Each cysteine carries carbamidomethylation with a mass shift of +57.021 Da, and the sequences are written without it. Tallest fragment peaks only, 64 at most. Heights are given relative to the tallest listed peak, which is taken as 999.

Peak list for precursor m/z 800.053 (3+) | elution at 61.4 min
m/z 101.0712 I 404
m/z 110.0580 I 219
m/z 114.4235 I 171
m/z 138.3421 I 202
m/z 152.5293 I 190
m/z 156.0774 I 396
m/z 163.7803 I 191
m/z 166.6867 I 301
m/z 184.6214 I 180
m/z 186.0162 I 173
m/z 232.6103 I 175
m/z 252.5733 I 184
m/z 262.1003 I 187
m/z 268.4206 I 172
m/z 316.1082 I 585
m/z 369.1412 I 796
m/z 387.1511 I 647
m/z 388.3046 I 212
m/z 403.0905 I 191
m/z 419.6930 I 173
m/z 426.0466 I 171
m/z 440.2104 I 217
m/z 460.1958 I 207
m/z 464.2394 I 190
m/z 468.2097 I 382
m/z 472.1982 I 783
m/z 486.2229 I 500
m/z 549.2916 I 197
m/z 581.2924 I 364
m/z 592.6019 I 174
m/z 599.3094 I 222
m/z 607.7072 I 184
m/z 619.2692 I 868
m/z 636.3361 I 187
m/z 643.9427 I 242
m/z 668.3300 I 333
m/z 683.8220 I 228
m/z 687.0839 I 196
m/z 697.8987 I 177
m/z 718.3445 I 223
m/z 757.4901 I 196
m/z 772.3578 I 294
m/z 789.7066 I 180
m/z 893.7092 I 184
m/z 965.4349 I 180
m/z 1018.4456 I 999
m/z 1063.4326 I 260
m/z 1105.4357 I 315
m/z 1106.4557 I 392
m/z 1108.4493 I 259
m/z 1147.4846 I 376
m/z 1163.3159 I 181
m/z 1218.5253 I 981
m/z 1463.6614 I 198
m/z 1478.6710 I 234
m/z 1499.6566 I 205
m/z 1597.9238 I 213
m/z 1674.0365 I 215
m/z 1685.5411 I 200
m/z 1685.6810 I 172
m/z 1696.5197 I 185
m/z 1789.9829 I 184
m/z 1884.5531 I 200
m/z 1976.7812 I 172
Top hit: EEQVISLGPQVAEGENVFGVCH 0.99
Mods: only the fixed ones
Molecular formula: C103H160N28O36S
Protein match: Small ribosomal subunit protein uS11 (RPS14, P62263)
Taxon: Homo sapiens
Measured neutral mass: 2397.137 Da
Residues whose order the peaks leave open: E1-Q3, S6-V11, G14-N16, G19-V20
Peak identities:
* 156.0774 = y1
* 316.1082 = y2
* 472.1982 = y4
* 619.2692 = y5
* 718.3445 = y6
* 1018.4456 = y9
* 1147.4846 = y10
* 1218.5253 = y11
* 387.1511 = b3
* 486.2229 = b4
* 599.3094 = b5
* 369.1412 = b3-H2O
* 468.2097 = b4-H2O
* 581.2924 = b5-H2O
* 668.3300 = b6-H2O
* 101.0712 = Imm-Q

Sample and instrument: Taxon: Homo sapiens. The sample: clinical group: histologically normal; time: adult; material: esophagus; extract: basic reversed-phase peptide fractionation; method: basic reversed-phase fractionation, LTQ Orbitrap Velos; fraction: 06. Fragmentation by HCD.